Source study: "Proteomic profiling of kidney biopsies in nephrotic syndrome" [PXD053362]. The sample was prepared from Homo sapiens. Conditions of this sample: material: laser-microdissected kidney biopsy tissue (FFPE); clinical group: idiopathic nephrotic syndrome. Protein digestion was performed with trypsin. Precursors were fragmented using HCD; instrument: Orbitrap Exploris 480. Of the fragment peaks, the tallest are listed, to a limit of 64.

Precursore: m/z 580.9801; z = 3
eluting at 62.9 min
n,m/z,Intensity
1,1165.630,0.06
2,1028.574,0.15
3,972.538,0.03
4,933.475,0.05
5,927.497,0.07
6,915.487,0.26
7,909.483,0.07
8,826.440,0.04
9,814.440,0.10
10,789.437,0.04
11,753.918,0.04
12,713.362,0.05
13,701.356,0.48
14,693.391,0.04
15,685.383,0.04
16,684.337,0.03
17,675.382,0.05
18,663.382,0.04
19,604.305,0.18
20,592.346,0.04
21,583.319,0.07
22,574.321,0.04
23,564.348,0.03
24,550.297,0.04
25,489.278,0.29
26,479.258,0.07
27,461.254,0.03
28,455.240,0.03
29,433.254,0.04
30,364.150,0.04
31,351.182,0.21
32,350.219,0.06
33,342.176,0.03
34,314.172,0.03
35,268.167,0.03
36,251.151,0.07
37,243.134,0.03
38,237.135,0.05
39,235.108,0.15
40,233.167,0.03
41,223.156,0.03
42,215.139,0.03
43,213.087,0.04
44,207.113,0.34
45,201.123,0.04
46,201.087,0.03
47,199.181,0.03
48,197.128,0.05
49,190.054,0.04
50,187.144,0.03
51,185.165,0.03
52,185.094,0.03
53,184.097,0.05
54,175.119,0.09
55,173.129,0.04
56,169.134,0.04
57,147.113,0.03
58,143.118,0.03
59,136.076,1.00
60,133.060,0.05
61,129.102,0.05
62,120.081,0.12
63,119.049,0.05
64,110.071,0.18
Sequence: YAEIVHLTLPDGTK(fo)R
Chance of being right: 90%
Could also be: none close
Matched intensity: 80%
Organism: Homo sapiens
Peaks accounted for: imm. H at 110.071; imm. Y at 136.076; y1 at 175.119; internal-PD-CO at 185.094; internal-LT-CO at 187.144; internal-LT-H2O at 197.128; internal-AE at 201.087; a2 at 207.113; internal-PD at 213.087; internal-LT at 215.139; internal-HL-CO at 223.156; b2 at 235.108; internal-VH at 237.135; internal-EI at 243.134; internal-HL at 251.151; internal-AEI at 314.172; y6-H2O²⁺ at 342.176; internal-IVH at 350.219; y6²⁺ at 351.182; b3 at 364.150; b8-H2O²⁺ at 455.240; internal-EIVH at 479.258; y4 at 489.278; y10²⁺ at 583.319; y5 at 604.305; y6 at 701.356; b6 at 713.362; y13²⁺ at 753.918; y14²⁺ at 789.437; y7 at 814.440; b7 at 826.440; b8-H2O at 909.483; y8 at 915.487; b8 at 927.497; y9 at 1028.574; y10 at 1165.630